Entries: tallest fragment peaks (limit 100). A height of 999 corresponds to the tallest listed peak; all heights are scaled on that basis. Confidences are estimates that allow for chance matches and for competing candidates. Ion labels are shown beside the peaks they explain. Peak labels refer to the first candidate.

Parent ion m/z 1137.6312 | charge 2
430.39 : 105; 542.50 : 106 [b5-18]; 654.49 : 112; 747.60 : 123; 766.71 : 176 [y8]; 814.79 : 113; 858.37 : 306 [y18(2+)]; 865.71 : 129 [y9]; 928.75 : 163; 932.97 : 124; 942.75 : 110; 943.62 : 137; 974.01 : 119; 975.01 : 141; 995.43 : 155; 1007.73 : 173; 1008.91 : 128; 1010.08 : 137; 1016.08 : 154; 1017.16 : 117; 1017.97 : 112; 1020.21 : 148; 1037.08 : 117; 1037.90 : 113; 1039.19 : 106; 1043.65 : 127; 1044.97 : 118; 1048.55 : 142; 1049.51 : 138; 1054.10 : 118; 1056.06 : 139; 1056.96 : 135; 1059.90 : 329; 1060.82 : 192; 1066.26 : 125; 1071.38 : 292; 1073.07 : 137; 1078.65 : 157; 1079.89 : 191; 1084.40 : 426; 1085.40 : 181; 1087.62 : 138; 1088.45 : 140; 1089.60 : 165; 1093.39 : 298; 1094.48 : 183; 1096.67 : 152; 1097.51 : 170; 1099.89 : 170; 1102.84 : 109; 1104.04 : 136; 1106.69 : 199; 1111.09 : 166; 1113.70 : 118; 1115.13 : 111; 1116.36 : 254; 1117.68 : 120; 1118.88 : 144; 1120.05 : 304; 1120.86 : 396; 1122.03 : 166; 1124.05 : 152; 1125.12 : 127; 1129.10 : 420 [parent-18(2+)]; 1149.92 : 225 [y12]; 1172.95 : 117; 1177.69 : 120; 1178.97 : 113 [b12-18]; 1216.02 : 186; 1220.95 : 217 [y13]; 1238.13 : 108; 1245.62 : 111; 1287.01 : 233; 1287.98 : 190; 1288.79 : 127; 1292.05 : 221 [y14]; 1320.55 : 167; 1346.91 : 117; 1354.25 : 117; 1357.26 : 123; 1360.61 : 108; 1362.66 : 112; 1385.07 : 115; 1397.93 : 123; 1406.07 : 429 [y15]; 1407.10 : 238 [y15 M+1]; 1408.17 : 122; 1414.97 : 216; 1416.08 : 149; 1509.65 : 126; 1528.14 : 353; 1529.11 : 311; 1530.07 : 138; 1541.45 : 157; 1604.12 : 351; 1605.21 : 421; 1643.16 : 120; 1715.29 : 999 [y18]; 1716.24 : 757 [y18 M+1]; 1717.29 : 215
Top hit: ITMTLPVINAAANVVFVASGASK
Confidence in the match: 0.90
Close rivals: none in contention
Mods: none
Molecular formula: C102H172N26O30S
Matched intensity: 23%
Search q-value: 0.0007
Precursor neutral mass: 2273.248 Da

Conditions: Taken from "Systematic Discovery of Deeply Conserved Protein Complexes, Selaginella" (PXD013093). Species: Selaginella moellendorffii. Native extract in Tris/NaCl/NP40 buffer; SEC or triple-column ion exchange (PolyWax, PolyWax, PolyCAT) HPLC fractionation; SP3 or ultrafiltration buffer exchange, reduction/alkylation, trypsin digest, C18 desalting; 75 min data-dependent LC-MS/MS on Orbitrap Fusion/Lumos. Sample details: run type: fraction series; material: green tissue; extract: native protein extract, size exclusion chromatography; fraction: SEC fraction 26. Protein digestion was performed with trypsin. Recorded on Orbitrap Fusion Lumos. Fragment tolerance: 0.5 m/z.